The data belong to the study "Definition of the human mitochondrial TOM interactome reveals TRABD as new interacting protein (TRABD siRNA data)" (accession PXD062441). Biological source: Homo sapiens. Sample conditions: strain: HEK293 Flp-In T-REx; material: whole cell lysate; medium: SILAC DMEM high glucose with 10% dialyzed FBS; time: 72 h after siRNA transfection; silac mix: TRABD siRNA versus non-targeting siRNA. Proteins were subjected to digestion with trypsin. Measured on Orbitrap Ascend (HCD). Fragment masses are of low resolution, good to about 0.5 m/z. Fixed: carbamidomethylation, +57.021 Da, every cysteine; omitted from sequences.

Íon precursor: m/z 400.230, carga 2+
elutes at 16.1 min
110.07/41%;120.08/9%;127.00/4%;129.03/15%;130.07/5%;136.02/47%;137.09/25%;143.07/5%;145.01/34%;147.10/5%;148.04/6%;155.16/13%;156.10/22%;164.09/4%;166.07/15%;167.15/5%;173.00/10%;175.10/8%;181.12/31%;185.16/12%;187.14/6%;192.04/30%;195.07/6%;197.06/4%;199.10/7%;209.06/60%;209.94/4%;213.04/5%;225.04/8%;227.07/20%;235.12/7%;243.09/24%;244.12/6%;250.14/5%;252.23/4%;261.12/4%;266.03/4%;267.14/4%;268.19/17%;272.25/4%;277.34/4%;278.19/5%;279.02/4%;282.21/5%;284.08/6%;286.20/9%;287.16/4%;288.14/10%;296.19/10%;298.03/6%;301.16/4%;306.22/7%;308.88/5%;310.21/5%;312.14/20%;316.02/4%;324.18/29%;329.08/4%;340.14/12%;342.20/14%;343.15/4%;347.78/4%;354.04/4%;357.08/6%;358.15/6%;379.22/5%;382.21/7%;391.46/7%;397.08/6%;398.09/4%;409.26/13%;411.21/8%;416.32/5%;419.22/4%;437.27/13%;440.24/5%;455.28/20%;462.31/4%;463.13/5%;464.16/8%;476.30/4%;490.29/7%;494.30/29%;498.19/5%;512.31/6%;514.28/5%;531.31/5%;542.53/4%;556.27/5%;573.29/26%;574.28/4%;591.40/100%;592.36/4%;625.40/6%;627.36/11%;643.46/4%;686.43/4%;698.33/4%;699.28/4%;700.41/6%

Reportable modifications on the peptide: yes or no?
Yes. Reportable: a heavy SILAC label on K7.

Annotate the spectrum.
* 155.16 = y1
* 268.19 = y2
* 494.30 = y4
* 591.40 = y5
* 296.19 = y5²⁺
* 209.06 = b2
* 306.22 = b3
* 379.22 = y3-H2O
* 476.30 = y4-H2O
* 288.14 = b3-H2O
* 514.28 = b5-H2O
* 627.36 = b6-H2O
* 181.12 = a2
* 278.19 = a3
* 110.07 = H immonium
* 592.36 = y5 iso1

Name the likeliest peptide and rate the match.
AHPPELK(+8.01) (0.99)